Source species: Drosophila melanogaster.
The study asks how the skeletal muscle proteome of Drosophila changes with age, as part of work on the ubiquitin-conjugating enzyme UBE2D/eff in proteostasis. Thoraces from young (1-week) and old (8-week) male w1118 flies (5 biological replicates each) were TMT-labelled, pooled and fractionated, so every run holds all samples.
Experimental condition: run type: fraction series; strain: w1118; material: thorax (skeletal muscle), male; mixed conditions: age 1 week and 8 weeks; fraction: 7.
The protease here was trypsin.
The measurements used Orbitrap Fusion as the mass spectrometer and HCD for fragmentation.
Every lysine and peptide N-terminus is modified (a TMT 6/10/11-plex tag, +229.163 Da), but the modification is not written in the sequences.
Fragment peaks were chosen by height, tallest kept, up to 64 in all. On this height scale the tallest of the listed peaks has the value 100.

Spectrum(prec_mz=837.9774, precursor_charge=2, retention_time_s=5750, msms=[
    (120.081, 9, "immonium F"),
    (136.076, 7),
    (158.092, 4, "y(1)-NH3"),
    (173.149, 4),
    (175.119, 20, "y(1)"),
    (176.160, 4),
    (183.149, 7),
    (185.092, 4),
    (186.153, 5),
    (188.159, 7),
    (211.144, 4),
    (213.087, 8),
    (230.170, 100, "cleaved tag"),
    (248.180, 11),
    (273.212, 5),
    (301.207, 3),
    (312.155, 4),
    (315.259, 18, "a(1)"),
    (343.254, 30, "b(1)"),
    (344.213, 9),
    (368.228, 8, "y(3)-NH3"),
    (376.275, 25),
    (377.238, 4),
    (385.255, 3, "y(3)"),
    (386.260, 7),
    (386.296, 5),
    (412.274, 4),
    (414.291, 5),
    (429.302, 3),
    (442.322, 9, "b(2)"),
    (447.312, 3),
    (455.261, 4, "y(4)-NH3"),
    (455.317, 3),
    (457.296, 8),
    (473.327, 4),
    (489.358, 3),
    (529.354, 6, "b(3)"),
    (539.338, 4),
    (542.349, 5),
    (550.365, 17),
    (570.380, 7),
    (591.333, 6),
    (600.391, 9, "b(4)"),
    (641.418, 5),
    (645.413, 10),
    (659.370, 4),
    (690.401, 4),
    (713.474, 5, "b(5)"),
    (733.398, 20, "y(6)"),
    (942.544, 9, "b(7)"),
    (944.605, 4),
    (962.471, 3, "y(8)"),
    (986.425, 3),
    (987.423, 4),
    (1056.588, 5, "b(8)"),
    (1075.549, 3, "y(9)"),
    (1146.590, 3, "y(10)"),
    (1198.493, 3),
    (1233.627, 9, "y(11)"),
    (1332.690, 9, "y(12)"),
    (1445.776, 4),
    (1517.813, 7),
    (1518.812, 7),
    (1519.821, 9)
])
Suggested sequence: LVSALNDNFSPIR
Posterior probability: 0.90
Could also be: -
PTMs: only the fixed ones
Calculated monoisotopic mass: 1673.9304 Da
Precursor error: +5.9 ppm
Share of listed intensity explained: 53%
Backbone bonds with an ion: 9 of 12
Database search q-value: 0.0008
Precursor neutral mass: 1673.940 Da